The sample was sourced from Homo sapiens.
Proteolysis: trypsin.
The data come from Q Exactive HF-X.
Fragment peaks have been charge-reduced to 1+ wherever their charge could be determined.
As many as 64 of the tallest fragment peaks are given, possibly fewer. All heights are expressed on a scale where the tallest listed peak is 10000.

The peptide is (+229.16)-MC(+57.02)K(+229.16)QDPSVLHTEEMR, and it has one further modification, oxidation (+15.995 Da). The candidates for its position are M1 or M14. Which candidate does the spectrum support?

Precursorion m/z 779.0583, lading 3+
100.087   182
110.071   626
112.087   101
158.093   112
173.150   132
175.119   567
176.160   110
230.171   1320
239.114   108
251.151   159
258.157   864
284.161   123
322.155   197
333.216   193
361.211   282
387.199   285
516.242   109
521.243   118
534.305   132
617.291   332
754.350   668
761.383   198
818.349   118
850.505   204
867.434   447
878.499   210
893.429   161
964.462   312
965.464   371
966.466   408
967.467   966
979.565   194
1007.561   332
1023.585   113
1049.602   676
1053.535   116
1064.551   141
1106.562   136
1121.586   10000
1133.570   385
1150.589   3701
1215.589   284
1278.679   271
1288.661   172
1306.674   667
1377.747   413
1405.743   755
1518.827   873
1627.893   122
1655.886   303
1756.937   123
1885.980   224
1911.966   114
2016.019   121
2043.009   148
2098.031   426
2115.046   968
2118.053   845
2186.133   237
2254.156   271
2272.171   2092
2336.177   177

The site is M14: (+229.16)-MC(+57.02)K(+229.16)QDPSVLHTEEM(+15.99)R. A fit to b1 at 361.211, b3 at 878.499 and b5 at 1121.586 is obtained with M14 and not with M1.

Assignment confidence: firm, 99%
Peak annotations:
1121.586 b5
1150.589 y10-CH4SO
230.171 intact tag
258.157 y2-CH4SO
754.350 y6-CH4SO
110.071 immonium H
175.119 y1
867.434 y7-CH4SO
617.291 y5-CH4SO
387.199 y3-CH4SO
361.211 b1
878.499 b3
850.505 a3
761.383 int. C(+57.02)K(+229.16)QD
322.155 y2
333.216 a1
534.305 int. PSVLH
284.161 int. PSV
521.243 b2
818.349 y6
1053.535 y9-CH4SO
158.093 y1-NH3
516.242 y4-CH4SO
112.087 immonium R-NH3